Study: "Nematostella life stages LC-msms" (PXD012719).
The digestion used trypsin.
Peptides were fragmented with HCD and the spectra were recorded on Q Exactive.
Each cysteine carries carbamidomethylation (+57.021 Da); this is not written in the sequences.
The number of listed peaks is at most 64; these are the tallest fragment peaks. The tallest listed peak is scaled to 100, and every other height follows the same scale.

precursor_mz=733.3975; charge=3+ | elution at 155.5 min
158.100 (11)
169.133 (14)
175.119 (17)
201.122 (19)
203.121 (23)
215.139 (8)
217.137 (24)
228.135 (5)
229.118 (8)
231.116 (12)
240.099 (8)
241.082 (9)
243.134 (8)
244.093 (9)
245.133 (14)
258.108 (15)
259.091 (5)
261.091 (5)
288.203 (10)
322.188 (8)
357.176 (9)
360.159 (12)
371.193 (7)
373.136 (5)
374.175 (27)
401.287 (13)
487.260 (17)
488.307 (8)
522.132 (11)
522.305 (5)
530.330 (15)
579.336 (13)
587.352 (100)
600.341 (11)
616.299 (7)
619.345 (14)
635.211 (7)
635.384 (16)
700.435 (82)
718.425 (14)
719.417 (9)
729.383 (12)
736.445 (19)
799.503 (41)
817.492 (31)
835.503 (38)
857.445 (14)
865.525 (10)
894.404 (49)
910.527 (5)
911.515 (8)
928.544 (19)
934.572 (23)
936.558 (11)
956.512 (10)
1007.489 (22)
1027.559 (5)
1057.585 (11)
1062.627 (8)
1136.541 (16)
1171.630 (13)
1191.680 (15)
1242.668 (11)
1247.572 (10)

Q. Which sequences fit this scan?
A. IMELLEQVANEEVIGELLR (prob. 99%)

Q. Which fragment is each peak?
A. y1 = 175.119, EV-CO internal = 201.122, EL-CO internal = 215.139, a2 = 217.137, QV internal = 228.135, EV internal = 229.118, EQ-H2O internal = 240.099, EE-H2O internal = 241.082, EL internal = 243.134, NE internal = 244.093, b2 = 245.133, EQ internal = 258.108, EE internal = 259.091, ME internal = 261.091, y2 = 288.203, EQV internal = 357.176, LEQ internal = 371.193, NEE internal = 373.136, b3 = 374.175, y3 = 401.287, b4 = 487.260, y4 = 530.330, y5 = 587.352, b5 = 600.341, y6 = 700.435, b6 = 729.383, y7 = 799.503, b7 = 857.445, y8-H2O = 910.527, y8-NH3 = 911.515, y8 = 928.544, b8 = 956.512, b9 = 1027.559, y9 = 1057.585, y10 = 1171.630, y11 = 1242.668

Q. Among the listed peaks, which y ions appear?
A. y1, y2, y3, y4, y5, y6, y7, y8, y9, y10 and y11.

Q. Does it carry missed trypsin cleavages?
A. Zero missed sites.

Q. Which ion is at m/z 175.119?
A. Ion: y1. m/z: 175.119. Corresponds to the last residue (R), charge 1+.